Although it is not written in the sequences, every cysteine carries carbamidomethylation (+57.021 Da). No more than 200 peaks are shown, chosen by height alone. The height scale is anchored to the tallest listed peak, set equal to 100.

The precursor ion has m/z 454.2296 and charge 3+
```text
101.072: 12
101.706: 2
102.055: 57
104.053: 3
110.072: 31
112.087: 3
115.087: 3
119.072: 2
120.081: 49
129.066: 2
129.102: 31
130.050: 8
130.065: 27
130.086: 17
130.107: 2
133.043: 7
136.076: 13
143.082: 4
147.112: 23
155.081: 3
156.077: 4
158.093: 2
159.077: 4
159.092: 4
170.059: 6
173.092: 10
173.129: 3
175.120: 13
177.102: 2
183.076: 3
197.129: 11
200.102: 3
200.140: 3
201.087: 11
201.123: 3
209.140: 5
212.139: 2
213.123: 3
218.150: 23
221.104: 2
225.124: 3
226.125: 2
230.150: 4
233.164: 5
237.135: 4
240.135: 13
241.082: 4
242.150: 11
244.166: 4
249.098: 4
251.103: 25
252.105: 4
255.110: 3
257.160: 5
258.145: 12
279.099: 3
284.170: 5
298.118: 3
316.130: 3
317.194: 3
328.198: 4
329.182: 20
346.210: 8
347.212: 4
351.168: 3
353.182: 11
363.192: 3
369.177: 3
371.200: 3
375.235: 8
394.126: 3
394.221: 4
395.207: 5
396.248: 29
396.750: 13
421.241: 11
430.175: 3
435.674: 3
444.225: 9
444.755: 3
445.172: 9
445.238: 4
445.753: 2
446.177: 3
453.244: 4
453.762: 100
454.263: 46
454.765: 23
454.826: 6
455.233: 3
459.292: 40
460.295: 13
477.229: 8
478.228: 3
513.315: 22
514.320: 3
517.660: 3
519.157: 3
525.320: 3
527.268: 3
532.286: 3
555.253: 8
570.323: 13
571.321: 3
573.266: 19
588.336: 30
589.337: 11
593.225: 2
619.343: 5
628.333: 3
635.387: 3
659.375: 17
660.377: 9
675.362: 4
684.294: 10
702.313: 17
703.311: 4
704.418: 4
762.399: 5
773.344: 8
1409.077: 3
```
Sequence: KEWEEAELQAK
Match probability: 99%
Runners-up: none
Theoretical neutral mass: 1359.6670 Da; Error: -0.1 ppm; Explained intensity: 39%; Backbone bonds with an ion: 9 of 10; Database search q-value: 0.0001; Residues the ladder does not order: K1-E2
Assignments:
101.072	Q immonium
102.055	E immonium
129.102	y1-H2O
130.086	y1-NH3
147.112	y1
159.092	W immonium
200.140	y2-H2O
201.123	y2-NH3
218.150	y2
230.150	y4^2
240.135	b2-H2O
258.145	b2
328.198	y3-H2O
329.182	y3-NH3
346.210	y3
347.212	y3 M+1
444.225	b3
445.172	internal EWE
446.177	internal EWE M+1
459.292	y4
460.295	y4 M+1
555.253	b4-H2O
570.323	y5-H2O
573.266	b4
588.336	y5
589.337	y5 M+1
659.375	y6
660.377	y6 M+1
684.294	b5-H2O
702.313	b5
703.311	b5 M+1
773.344	b6

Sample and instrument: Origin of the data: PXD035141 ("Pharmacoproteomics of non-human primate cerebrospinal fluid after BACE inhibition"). Organism: Macaca mulatta. Recorded for this sample: material: cerebrospinal fluid. enzyme=trypsin. Mass spectrometer Q Exactive, fragmentation HCD.